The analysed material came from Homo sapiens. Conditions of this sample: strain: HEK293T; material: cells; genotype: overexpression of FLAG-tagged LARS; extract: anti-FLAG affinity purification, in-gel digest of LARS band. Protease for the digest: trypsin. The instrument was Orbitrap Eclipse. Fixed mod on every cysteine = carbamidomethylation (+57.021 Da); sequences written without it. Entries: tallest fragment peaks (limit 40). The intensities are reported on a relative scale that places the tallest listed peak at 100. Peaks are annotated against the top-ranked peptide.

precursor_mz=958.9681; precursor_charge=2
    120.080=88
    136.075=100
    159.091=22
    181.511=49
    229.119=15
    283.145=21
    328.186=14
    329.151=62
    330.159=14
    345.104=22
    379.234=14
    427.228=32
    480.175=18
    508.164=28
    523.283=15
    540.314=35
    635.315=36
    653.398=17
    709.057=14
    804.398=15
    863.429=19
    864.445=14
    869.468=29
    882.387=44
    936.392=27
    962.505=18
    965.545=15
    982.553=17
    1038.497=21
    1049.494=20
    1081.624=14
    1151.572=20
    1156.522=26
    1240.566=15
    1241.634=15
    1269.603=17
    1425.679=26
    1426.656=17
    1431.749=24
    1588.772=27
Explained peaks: 329.151 y2, 427.228 b4, 540.314 b5, 653.398 b6, 869.468 b8, 982.553 b9, 1081.624 b10, 1588.772 b14, 523.283 b5-NH3, 229.119 DL internal, 328.186 DLV internal, 345.104 DDN internal, 508.164 DDNY internal, 120.080 Imm-F, 136.075 Imm-Y
Match: LANQLLTDLVDDNYFY, probability 90%
Monoisotopic mass: 1915.9204 Da
Precursor mass error: +0.7 ppm
Protein: Pre-mRNA-processing-splicing factor 8 (PRPF8, Q6P2Q9)
Taxon: Homo sapiens
Precursor neutral mass: 1915.922 Da
Order not fixed by the main ion series: L1-Q4, T7-D8, D11-Y14, F15-Y16